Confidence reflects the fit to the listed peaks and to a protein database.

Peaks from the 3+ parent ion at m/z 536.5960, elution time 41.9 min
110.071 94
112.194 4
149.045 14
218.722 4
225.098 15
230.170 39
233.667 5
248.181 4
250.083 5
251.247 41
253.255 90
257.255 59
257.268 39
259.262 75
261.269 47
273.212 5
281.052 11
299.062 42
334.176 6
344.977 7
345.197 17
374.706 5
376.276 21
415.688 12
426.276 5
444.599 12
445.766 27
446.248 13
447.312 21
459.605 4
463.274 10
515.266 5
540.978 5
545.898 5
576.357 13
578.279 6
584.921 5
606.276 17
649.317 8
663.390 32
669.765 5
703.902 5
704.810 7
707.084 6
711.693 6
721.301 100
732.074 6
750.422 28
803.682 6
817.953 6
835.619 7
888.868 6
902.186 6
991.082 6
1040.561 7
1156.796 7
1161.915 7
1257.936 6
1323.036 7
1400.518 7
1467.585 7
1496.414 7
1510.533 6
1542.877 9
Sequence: [TMT6plex]-DTC[Carbamidomethyl]DHSSEAK[TMT6plex]
Est. probability: 0.99
Formula: C59[13C]8H108N16[15N]2O25S | Calculated monoisotopic mass: 1606.7663 Da | Cleavages seen: 9 of 9 | From protein: LisH domain-containing protein (MGAL_10B076259, A0A8B6CVC7) | Protein positions: 78-87 | Protein's organism: Mytilus galloprovincialis
Peak labels: imm. H (110.071), whole tag (230.170), b1 (345.197), y1 (376.276), b2 (446.248), y2 (447.312), y3 (576.357), a3 (578.279), b3 (606.276), y4 (663.390), b4 (721.301), y5 (750.422)

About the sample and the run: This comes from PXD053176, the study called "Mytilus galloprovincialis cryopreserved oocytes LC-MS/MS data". The sample was taken from Mytilus galloprovincialis. Sample details: material: oocytes; multiplexed conditions: seawater control, DMSO 1.5 M, ethylene glycol 1.5 M, each cryoprotectant with flash freezing or monitored slow freezing; fraction: 3. The peptides come from proteins digested with trypsin. The mass spectrometer was LTQ Orbitrap Elite.